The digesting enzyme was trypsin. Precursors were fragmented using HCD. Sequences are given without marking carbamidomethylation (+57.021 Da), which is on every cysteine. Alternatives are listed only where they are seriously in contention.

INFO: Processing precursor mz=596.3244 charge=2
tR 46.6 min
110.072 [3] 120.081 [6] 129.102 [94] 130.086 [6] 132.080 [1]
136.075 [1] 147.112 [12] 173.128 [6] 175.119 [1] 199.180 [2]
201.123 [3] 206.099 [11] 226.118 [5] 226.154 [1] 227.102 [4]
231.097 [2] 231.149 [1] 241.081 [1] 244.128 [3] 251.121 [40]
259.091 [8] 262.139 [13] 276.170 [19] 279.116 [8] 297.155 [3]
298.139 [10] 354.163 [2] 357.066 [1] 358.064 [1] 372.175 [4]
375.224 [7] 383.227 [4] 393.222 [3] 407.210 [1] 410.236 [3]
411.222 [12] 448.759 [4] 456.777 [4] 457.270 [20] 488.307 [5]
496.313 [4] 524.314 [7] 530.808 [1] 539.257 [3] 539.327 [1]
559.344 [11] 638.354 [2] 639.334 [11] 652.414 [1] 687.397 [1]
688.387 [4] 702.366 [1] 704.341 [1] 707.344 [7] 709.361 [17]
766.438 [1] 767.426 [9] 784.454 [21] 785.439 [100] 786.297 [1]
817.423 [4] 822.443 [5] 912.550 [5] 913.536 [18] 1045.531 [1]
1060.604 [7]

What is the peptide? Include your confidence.
MFKPQ(+0.98)ALLDK
Confidence in the match: high
Runners-up: none

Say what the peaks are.
120.081 = immonium F; 129.102 = y1-H2O; 130.086 = y1-NH3; 147.112 = y1; 226.154 = int KP; 227.102 = int PQ(+0.98); 244.128 = y2-H2O; 251.121 = a2; 262.139 = y2; 276.170 = int FK; 279.116 = b2; 298.139 = int PQ(+0.98)A; 375.224 = y3; 393.222 = y7++; 407.210 = b3; 411.222 = int PQ(+0.98)AL; 448.759 = y8-NH3++; 457.270 = y8++; 488.307 = y4; 530.808 = y9++; 559.344 = y5; 639.334 = int PQ(+0.98)ALLD; 688.387 = y6; 704.341 = b6; 767.426 = y7-H2O; 785.439 = y7; 817.423 = b7; 913.536 = y8; 1045.531 = b9; 1060.604 = y9